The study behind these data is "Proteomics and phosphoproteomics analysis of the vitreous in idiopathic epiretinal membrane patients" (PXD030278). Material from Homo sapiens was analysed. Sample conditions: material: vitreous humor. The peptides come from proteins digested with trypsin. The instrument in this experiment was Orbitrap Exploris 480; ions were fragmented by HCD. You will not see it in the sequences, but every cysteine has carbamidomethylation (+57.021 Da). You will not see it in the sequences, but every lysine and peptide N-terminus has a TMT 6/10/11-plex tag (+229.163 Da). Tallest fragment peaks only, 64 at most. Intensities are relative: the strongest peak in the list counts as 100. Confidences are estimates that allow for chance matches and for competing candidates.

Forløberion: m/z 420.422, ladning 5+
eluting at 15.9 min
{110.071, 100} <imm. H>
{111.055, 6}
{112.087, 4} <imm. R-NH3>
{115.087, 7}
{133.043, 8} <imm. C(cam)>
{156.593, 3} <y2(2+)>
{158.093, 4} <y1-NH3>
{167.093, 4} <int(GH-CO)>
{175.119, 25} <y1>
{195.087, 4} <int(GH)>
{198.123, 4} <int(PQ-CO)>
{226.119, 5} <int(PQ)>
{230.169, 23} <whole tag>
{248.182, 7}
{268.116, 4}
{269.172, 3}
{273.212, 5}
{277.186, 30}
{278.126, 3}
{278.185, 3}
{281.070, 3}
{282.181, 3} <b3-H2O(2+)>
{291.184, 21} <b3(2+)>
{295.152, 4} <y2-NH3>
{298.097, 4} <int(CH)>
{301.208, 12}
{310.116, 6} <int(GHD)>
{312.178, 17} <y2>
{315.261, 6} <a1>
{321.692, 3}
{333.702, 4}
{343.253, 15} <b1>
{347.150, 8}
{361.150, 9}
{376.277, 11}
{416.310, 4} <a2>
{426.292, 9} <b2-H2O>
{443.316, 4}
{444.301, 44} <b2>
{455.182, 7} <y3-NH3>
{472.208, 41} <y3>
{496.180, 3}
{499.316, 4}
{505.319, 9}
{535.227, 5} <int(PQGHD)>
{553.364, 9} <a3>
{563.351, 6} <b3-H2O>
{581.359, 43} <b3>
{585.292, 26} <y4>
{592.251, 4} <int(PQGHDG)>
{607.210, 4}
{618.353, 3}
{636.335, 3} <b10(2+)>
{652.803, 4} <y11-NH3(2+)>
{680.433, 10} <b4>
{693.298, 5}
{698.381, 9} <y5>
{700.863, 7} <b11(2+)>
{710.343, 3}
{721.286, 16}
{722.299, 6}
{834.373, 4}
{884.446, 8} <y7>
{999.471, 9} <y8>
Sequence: LTHVPQGHDGELLCHR
Probability: 99%
Elemental formula: C87[13C]4H145N28[15N]O26S; Calculated mass: 2097.0741 Da; Backbone bonds with an ion: 12 of 15; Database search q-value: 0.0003; From protein: Epididymis-specific alpha-mannosidase (MAN2B2, Q9Y2E5); Location: 684-699; Taxon: Homo sapiens; Neutral mass: 2097.074 Da; Order taken from the database: P5-H8